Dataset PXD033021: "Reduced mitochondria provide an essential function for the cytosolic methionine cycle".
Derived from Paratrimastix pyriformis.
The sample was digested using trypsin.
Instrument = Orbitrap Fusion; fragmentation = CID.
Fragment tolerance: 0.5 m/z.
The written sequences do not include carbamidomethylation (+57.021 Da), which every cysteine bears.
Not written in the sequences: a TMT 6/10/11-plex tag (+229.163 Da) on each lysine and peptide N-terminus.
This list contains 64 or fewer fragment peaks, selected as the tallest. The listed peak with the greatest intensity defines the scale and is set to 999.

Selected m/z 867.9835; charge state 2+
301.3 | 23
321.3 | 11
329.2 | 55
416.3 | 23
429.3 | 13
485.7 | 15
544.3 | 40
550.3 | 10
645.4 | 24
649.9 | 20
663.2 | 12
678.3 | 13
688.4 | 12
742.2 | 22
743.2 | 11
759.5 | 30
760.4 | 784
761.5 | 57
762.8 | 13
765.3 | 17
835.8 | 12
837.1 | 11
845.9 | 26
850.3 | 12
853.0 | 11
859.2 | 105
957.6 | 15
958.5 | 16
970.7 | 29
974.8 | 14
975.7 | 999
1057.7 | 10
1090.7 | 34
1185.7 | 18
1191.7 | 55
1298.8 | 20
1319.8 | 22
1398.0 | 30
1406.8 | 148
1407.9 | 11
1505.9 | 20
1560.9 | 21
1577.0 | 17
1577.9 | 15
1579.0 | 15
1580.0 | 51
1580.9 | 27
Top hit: VSQTDPLSQLVYR [secure, 99%]
PTMs: only the fixed ones
Chemical formula: C74[13C]4H128N19[15N]O24
Monoisotopic mass: 1733.9515 Da
Bonds covered: 11 of 12
From protein: E3 ubiquitin-protein ligase (PAPYR_3188, A0ABQ8UN07)
Protein positions: 2050-2062
Taxon: Paratrimastix pyriformis
Observed mass: 1733.952 Da
Peak identities: 301.3 a1 | 329.2 b1 | 416.3 b2 | 544.3 b3 | 645.4 b4 | 760.4 b5 | 761.5 b5 isotope | 859.2 p-H2O 2+ | 970.7 b7 | 975.7 y8 | 1057.7 b8 | 1090.7 y9 | 1185.7 b9 | 1191.7 y10 | 1298.8 b10 | 1319.8 y11 | 1398.0 b11 | 1406.8 y12 | 1407.9 y12 isotope | 1560.9 b12